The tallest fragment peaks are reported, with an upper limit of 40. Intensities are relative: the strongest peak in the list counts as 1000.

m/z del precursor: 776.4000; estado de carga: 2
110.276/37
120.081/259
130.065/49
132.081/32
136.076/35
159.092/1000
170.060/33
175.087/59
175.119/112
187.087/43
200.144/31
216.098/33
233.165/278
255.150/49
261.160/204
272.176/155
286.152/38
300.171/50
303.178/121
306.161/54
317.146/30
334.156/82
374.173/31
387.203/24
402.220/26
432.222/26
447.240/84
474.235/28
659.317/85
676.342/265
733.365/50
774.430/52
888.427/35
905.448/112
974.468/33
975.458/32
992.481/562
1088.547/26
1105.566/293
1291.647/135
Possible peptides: {"LFWLSQTPFEQR": 0.99}
Modifications: none | Formula: C74H106N18O19 | Theoretical neutral mass: 1550.7882 Da | Precursor mass error: -1.7 ppm | Bond coverage: 8 of 11 | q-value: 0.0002 | Order taken from the database: L1-F2, Q6-T7, P8-F9
Fragment annotation: 120.081 = imm. F | 159.092 = imm. W | 175.119 = y1 | 216.098 = int SQ | 233.165 = a2 | 261.160 = b2 | 272.176 = int WL-CO | 286.152 = y2-NH3 | 300.171 = int WL | 303.178 = y2 | 306.161 = int FW-CO | 317.146 = int SQT | 334.156 = int FW | 374.173 = int PFE | 387.203 = int WLS | 432.222 = y3 | 447.240 = b3 | 474.235 = int QTPF | 659.317 = y5-NH3 | 676.342 = y5 | 888.427 = y7-NH3 | 905.448 = y7 | 974.468 = y8-H2O | 975.458 = y8-NH3 | 992.481 = y8 | 1088.547 = y9-NH3 | 1105.566 = y9 | 1291.647 = y10

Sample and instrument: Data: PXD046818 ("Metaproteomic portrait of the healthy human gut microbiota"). The sample: organism: human gut metagenome; material: feces; clinical group: healthy. The protease here was trypsin. Mass spectrometer orbitrap, fragmentation HCD.